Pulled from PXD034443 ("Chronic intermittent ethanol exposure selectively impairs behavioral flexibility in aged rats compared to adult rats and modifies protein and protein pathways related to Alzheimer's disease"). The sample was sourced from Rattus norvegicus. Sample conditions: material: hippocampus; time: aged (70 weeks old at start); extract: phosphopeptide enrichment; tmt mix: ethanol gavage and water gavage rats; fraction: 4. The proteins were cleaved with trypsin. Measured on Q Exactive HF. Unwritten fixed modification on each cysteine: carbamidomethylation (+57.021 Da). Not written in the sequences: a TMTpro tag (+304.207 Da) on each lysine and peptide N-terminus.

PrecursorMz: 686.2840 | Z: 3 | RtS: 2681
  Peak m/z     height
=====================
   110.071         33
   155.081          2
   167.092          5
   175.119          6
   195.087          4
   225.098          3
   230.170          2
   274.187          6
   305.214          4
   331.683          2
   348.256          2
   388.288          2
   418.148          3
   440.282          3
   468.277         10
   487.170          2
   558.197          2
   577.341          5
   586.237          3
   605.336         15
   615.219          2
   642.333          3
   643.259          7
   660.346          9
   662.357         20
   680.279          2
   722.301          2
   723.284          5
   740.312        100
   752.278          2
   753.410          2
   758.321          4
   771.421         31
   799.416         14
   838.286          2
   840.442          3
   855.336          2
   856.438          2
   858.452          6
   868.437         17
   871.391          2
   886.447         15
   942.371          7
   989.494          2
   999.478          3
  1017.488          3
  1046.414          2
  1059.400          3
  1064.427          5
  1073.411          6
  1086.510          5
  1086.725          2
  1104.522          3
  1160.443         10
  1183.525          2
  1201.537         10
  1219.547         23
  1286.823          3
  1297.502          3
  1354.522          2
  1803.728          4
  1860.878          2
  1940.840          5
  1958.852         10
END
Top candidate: YHGHSMSDPGVS[Phospho]Y[Phospho]R
Probability correct: 0.99
Modified residues: phosphorylation on S12 and phosphorylation on Y13
Theoretical neutral mass: 2055.8236 Da
Error: +3.2 ppm
Bond coverage: 10 of 13
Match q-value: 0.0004
Residues whose order the peaks leave open: P9-S12
Fragment ions:
175.119	y1
418.148	y2
838.286	y6
468.277	b1
605.336	b2
662.357	b3
331.683	b3²⁺
799.416	b4
886.447	b5
1017.488	b6
1104.522	b7
1219.547	b8
487.170	y3-H3PO4
586.237	y4-H3PO4
643.259	y5-H3PO4
740.312	y6-H3PO4
855.336	y7-H3PO4
942.371	y8-H3PO4
1073.411	y9-H3PO4
1160.443	y10-H3PO4
1297.502	y11-H3PO4
1354.522	y12-H3PO4
868.437	b5-H2O
999.478	b6-H2O
1086.510	b7-H2O
1201.537	b8-H2O
440.282	a1
577.341	a2
771.421	a4
858.452	a5
989.494	a6
680.279	parent-H2O³⁺
155.081	internal-PG
167.092	internal-HG-CO
195.087	internal-HG
225.098	internal-HS
110.071	imm(H)
305.214	cleaved tag